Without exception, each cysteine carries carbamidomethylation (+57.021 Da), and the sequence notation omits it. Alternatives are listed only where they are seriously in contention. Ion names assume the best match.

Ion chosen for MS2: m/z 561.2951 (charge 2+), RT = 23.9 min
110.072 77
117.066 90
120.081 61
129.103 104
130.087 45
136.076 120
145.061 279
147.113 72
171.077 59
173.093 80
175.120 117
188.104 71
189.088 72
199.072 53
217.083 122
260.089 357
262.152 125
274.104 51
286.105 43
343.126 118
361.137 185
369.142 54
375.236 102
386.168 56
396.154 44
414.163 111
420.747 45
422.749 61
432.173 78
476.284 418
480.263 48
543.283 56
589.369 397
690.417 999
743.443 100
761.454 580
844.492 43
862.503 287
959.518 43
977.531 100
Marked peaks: 690.417 (y6) | 761.454 (y7) | 476.284 (y4) | 589.369 (y5) | 260.089 (b3) | 862.503 (y8) | 145.061 (b2) | 361.137 (b4) | 262.152 (y2) | 217.083 (internal-N[+0.9840]T) | 343.126 (b4-18) | 175.120 (y1) | 414.163 (b5-18) | 375.236 (y3) | 977.531 (y9) | 743.443 (y7-18) | 117.066 (a2) | 173.093 (internal-TA) | 432.173 (b5) | 189.088 (internal-N[+0.9840]T-28) | 422.749 (y8-18^2) | 199.072 (internal-N[+0.9840]T-18) | 274.104 (internal-GN[+0.9840]T) | 480.263 (y9-18^2) | 844.492 (y8-18) | 959.518 (y9-18)
Likeliest peptide: SGN[+0.9840]TATLTISR, 99%
Elemental formula: C45H80N14O19
Precursor mass error: +2.9 ppm
Measured neutral mass: 1120.576 Da

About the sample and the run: This one is from Homo sapiens. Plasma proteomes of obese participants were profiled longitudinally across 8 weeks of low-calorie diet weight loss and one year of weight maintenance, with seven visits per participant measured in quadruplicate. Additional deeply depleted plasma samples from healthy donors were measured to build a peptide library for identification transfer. Experimental condition: material: blood plasma; clinical group: obesity; extract: undepleted plasma digest. The method of fragmentation was HCD.